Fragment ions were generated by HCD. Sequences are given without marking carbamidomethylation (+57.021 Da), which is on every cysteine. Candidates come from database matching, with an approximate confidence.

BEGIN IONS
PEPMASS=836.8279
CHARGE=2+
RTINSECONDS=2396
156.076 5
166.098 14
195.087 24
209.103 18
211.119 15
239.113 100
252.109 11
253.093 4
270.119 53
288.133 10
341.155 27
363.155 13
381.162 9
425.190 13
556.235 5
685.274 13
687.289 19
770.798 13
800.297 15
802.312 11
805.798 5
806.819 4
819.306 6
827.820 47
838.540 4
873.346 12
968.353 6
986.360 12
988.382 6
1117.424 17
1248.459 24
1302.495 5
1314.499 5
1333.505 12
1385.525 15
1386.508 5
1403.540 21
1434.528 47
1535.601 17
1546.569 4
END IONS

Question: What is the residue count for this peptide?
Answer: Residues: 14.

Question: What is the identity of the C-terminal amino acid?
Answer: Residue: asparagine (N).

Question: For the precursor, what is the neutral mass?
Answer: The value is 1671.641 Da, the product of (m/z − 1.00728) and 2.

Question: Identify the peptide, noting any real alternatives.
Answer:
  HTWMEDADSCVAHN	99%

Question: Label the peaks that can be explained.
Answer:
209.103,int. AH
211.119,a2+
239.113,b2+
252.109,y2-H2O+
253.093,y2-NH3+
270.119,y2+
288.133,int. TW
341.155,y3+
425.190,b3+
556.235,b4+
685.274,b5+
687.289,y6+
770.798,b13++
800.297,b6+
802.312,y7+
827.820,precursor-H2O++
873.346,y8+
968.353,b8-H2O+
986.360,b8+
988.382,y9+
1117.424,y10+
1248.459,y11+
1314.499,b11-H2O+
1385.525,b12-H2O+
1403.540,b12+
1434.528,y12+
1535.601,y13+

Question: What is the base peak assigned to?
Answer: For m/z 239.113, the assignment is b2+: the first 2 residues (HT), charge 1+.

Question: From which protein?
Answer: Pre-mRNA-processing factor 6 (PRPF6, O94906), residues 541 to 554.

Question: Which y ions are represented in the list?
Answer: y2, y3, y6, y7, y8, y9, y10, y11, y12 and y13.